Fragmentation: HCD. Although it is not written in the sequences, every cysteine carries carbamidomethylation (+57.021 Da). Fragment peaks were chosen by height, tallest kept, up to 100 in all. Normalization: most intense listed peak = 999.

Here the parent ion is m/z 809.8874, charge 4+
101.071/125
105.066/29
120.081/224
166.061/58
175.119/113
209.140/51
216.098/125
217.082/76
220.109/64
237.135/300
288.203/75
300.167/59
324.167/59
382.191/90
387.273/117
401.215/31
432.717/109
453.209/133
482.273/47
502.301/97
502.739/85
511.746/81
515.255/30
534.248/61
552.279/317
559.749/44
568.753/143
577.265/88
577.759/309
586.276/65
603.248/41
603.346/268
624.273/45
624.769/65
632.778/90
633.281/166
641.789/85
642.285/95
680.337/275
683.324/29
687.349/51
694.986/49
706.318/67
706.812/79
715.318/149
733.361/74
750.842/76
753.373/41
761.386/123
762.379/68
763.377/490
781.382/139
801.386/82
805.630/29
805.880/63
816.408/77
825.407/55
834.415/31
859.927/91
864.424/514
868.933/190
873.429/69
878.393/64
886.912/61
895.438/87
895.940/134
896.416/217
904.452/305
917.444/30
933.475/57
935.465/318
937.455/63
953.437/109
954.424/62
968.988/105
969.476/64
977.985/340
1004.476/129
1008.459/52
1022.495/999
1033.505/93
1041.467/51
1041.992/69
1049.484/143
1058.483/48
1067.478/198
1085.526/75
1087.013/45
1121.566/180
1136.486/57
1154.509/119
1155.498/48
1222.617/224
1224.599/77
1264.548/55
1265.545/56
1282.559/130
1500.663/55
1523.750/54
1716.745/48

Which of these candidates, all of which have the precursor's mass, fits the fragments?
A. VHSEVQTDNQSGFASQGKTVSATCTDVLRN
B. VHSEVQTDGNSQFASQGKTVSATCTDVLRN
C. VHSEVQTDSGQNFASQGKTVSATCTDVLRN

Answer: B
Matched b and y ions by option: 19 for A, 25 for B and 19 for C.

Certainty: 0.99
Fragment ions: 763.377 b7-H2O, 977.985 y18++, 552.279 b5, 577.759 b11++, 904.452 y17++, 237.135 b2, 680.337 b6, 120.081 F immonium, 896.416 b8, 1067.478 b10, 868.933 y16++, 633.281 b12-NH3++, 715.318 b13++, 1049.484 y9, 568.753 b11-H2O++, 781.382 b7, 895.940 y17-NH3++, 453.209 b4, 1282.559 b12, 101.071 Q immonium, 216.098 int(SQ), 761.386 y14++, 1154.509 b11, 953.437 b9, 968.988 y18-H2O++, 642.285 b12++ M+1, 1033.505 y19-NH3++, 859.927 y16-H2O++, 632.778 b12-H2O++, 382.191 b7-H2O++, 895.438 y17-H2O++, 641.789 b12++, 706.812 b13-NH3++, 816.408 y15-H2O++, 217.082 int(SE), 750.842 b14++, 1085.526 y20++, 1041.992 b20-H2O++, 706.318 b13-H2O++, 969.476 y18-NH3++, 878.393 b8-H2O, 805.880 precursor-NH3++++ M+1, 534.248 b10++, 886.912 b17++, 324.167 b3, 1136.486 b11-H2O, 1265.545 b12-NH3, 825.407 y15++, 1500.663 b14, 1264.548 b12-H2O, 209.140 a2, 401.215 int(SQGK), 805.630 precursor-NH3++++